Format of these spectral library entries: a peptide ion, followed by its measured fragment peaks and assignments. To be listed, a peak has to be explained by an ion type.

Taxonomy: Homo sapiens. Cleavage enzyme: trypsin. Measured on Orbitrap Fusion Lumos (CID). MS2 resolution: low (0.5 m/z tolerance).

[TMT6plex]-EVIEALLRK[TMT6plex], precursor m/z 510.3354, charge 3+
376.33 , 219 = y(1)
379.89 , 48 = y(4)^2+
415.42 , 1000 = y(5)^2+
458.29 , 56 = b(2)
536.47 , 67 = y(7)^2+
571.43 , 104 = b(3)
586.33 , 427 = y(8)^2+
700.37 , 414 = b(4)
701.39 , 103 = b(4) isotope
771.42 , 187 = b(5)
772.49 , 74 = b(5) isotope
884.52 , 49 = b(6)
Certainty: almost certain, 98%

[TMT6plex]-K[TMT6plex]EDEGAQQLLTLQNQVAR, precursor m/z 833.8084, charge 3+
416.43 , 221 = b(3)^2+
480.88 , 95 = b(4)^2+
544.91 , 86 = b(6)^2+
587.35 , 133 = y(5)
588.42 , 40 = y(5) isotope
608.98 , 300 = b(7)^2+
672.86 , 667 = b(8)^2+
715.51 , 361 = y(6)
729.60 , 1000 = b(9)^2+
786.17 , 626 = b(10)^2+
828.46 , 113 = y(7)
893.27 , 78 = b(12)^2+
929.57 , 471 = y(8)
930.57 , 188 = y(8) isotope
957.27 , 167 = b(13)^2+ or y(17)^2+
1042.63 , 456 = y(9)
1043.61 , 181 = y(9) isotope
1078.44 , 90 = b(15)^2+
1088.66 , 84 = b(6)
1127.94 , 108 = b(16)^2+
1155.67 , 187 = y(10)
1156.72 , 86 = y(10) isotope
1163.46 , 165 = b(17)^2+
1216.62 , 76 = b(7)
1283.76 , 65 = y(11)
1284.71 , 43 = y(11) isotope
1344.70 , 34 = b(8)
1668.94 , 59 = y(15)
1670.01 , 42 = y(15) isotope
Certainty: almost certain, 99%

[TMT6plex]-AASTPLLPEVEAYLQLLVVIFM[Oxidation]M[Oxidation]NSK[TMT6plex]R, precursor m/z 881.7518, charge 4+
542.32 , 108 = b(4)-H2O
560.32 , 359 = b(4)
561.32 , 107 = b(4) isotope
587.92 , 239 = y(7)^2+
644.52 , 267 = y(8)^2+
693.82 , 126 = y(9)^2+
705.05 , 387 = b(12)^2+
743.61 , 695 = y(10)^2+
770.45 , 1000 = b(6)
771.43 , 469 = b(6) isotope
786.67 , 277 = b(13)^2+
855.54 , 268 = a(7)
856.68 , 452 = y(12)^2+
919.01 , 134 = y(21)^3+
920.84 , 727 = y(13)^2+
963.80 , 651 = b(16)^2+
977.35 , 648 = y(14)^2+
1058.90 , 802 = y(15)^2+
1070.00 , 223 = b(18)^2+
1094.38 , 684 = y(16)^2+
1119.49 , 175 = b(19)^2+
1158.97 , 717 = y(17)^2+
1176.15 , 185 = b(20)^2+
1208.47 , 504 = y(18)^2+ or b(10)
Certainty: almost certain, 99%

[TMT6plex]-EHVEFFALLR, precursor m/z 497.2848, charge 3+
175.09 , 50 = y(1)
288.19 , 81 = y(2)
298.26 , 206 = b(3)^2+
359.17 , 251 = b(1)
362.76 , 1000 = b(4)^2+
401.24 , 136 = y(3)
436.27 , 563 = b(5)^2+
468.26 , 228 = a(2)
472.30 , 448 = y(4)
473.36 , 52 = y(4) isotope
491.25 , 171 = prec-H2O^3+
509.81 , 103 = b(6)^2+
545.26 , 165 = b(7)^2+
595.36 , 162 = b(3)
619.35 , 453 = y(5)
620.31 , 64 = y(5) isotope
724.31 , 137 = b(4)
766.44 , 581 = y(6)
767.42 , 140 = y(6) isotope
895.42 , 275 = y(7)
896.46 , 62 = y(7) isotope
Certainty: almost certain, 99%

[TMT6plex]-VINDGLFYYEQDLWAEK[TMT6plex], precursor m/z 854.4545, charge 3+
376.24 , 252 = y(1)
377.25 , 32 = y(1) isotope
505.31 , 281 = y(2)
506.30 , 51 = y(2) isotope
558.43 , 98 = y(3)-H2O
576.36 , 539 = y(3)
577.35 , 91 = y(3) isotope
658.09 , 58 = b(9)^2+
744.33 , 53 = y(4)-H2O
762.38 , 296 = y(4)
763.38 , 87 = y(4) isotope
813.49 , 80 = a(6)
841.49 , 108 = b(6)
842.59 , 73 = b(6) isotope
843.76 , 96 = b(12)^2+
875.52 , 54 = y(5)
900.38 , 197 = b(13)^2+
984.67 , 32 = b(14)-H2O^2+
988.57 , 151 = b(7)
989.61 , 75 = b(7) isotope
993.77 , 1000 = b(14)^2+
1029.33 , 529 = b(15)^2+
1093.50 , 84 = b(16)^2+
1151.60 , 200 = b(8)
1152.57 , 128 = b(8) isotope
1314.67 , 86 = b(9)
1315.59 , 63 = b(9) isotope
1443.71 , 60 = b(10)
1444.67 , 40 = b(10) isotope
1799.85 , 38 = b(13)
1800.80 , 40 = b(13) isotope
Certainty: almost certain, 99%

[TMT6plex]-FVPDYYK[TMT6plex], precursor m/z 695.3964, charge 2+
349.26 , 76 = a(1)
376.20 , 304 = y(1)
377.17 , 356 = b(1)
448.30 , 161 = a(2)
476.26 , 515 = b(2)
539.36 , 99 = y(2)
686.46 , 429 = prec-H2O^2+
688.33 , 267 = b(4)
702.39 , 414 = y(3)
914.45 , 1000 = y(5)
915.40 , 112 = y(5) isotope
1013.46 , 205 = y(6)
1014.50 , 92 = b(6)
Certainty: highly likely, 95%